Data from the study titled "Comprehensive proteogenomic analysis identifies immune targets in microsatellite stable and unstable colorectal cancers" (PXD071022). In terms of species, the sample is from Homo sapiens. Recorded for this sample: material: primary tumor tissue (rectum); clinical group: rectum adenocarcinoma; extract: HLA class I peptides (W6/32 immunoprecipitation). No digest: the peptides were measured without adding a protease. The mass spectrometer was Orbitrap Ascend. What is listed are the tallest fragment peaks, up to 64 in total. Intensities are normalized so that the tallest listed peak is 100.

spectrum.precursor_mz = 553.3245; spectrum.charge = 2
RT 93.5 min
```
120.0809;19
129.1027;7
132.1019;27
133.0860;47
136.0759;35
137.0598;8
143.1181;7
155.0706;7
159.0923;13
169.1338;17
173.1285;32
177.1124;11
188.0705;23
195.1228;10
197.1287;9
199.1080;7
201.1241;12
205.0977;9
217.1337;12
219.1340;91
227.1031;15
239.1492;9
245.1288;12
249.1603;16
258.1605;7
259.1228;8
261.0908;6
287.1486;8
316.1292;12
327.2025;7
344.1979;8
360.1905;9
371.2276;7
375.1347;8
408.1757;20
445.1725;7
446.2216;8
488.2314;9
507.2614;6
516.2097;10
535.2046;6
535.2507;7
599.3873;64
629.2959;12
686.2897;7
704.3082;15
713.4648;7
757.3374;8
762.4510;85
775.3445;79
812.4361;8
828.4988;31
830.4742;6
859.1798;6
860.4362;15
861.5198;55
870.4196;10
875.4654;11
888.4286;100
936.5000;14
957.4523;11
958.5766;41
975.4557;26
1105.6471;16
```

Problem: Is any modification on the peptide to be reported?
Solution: No modifications to list.

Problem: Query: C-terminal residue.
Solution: Leucine or isoleucine (L/I)

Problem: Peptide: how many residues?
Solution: 9 residues in total.

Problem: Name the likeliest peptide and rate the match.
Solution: FPVYPTRIL (confidence 0.99)

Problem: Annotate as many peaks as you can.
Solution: {"immonium F": 120.08, "y1": 132.10, "immonium Y": 136.08, "a2": 217.13, "b2": 245.13, "b3": 344.20, "PVY internal": 360.19, "b4": 507.26, "y5": 599.39, "y6": 762.45, "y7": 861.52, "y8": 958.58, "precursor": 1105.65}